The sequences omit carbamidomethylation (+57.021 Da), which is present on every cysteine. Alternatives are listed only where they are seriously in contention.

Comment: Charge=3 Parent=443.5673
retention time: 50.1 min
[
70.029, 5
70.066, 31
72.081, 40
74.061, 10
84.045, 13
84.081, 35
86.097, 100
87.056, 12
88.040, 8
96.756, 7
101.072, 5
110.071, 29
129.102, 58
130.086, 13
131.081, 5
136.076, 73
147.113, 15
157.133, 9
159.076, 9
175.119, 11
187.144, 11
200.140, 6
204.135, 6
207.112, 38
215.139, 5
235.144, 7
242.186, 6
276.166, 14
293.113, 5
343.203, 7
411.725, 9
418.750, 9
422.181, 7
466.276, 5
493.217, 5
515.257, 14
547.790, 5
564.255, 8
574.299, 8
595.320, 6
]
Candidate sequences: {"AYEELKEYRK": "98%"}
Formula: C60H93N15O19
Bond coverage: 5 of 9
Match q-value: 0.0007
Protein: Uncharacterized protein (TRIADDRAFT_24576, B3RTK8)
Precursor neutral mass: 1327.680 Da
Stretches of unproven order: A1-Y2, L5-K6, Y8-R9
Labelled peaks: 147.113: y1, 74.061: y1++, 466.276: y3, 595.320: y4, 418.750: y6++, 547.790: y8++, 129.102: y1-H2O, 130.086: y1-NH3, 207.112: a2, 242.186: internal LK, 293.113: internal YE, 84.045: Imm-E-H2O, 84.081: Imm-K-NH3, 86.097: Imm-L/I, 136.076: Imm-Y

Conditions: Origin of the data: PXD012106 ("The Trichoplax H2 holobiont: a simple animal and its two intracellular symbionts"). Derived from Trichoplax sp. H2. Conditions of this sample: material: whole animals. Protease used: trypsin. Data were collected with HCD fragmentation on Q Exactive.